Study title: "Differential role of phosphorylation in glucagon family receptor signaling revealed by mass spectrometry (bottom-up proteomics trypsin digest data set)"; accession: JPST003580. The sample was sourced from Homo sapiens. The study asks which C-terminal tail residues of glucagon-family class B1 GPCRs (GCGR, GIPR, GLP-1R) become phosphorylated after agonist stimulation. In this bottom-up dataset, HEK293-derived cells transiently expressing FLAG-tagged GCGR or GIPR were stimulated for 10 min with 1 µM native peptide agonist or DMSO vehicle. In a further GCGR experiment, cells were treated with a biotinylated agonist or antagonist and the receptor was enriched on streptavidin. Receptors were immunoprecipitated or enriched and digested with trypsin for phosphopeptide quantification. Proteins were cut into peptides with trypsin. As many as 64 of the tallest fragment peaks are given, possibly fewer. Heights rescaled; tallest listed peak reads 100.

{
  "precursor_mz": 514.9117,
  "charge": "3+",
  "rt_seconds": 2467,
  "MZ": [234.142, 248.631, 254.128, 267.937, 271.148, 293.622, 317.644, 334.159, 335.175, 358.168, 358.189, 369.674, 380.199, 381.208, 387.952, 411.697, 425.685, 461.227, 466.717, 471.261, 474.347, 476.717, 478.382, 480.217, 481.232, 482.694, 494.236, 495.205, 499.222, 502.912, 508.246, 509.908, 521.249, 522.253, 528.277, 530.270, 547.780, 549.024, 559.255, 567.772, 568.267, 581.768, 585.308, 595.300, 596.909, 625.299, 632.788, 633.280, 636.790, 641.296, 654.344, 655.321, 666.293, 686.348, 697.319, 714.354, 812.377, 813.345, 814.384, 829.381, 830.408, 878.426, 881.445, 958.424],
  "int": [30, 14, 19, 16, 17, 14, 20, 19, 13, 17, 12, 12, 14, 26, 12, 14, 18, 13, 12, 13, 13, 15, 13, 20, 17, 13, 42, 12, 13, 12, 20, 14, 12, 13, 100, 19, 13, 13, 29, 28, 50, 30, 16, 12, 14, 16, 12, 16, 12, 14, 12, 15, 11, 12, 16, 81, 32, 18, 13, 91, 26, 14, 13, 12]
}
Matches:
#1 NRKDAEDWFFSK (confidence 99%)
PTMs: none
Formula: C70H99N19O21
Calculated monoisotopic mass: 1541.7263 Da
Intensity explained: 41%
Bonds covered: 7 of 11
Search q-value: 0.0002
From protein: Keratin, type I cytoskeletal 17 (KRT17, Q04695)
Location: 267-278
Taxon: Homo sapiens
Neutral mass: 1541.713 Da
Order not shown by the fragments: N1-R2, K3-A5, S11-K12
Ion assignments: 234.142 is y(2); 248.631 is b(4)-H2O^2+; 254.128 is b(2)-NH3; 271.148 is b(2); 381.208 is y(3); 471.261 is int(RKDA); 499.222 is b(8)-H2O^2+; 528.277 is y(4); 581.768 is b(9)^2+; 585.308 is b(5); 636.790 is y(10)^2+; 686.348 is a(6); 697.319 is b(6)-NH3; 714.354 is b(6); 812.377 is y(6)-NH3; 829.381 is b(7); 958.424 is y(7)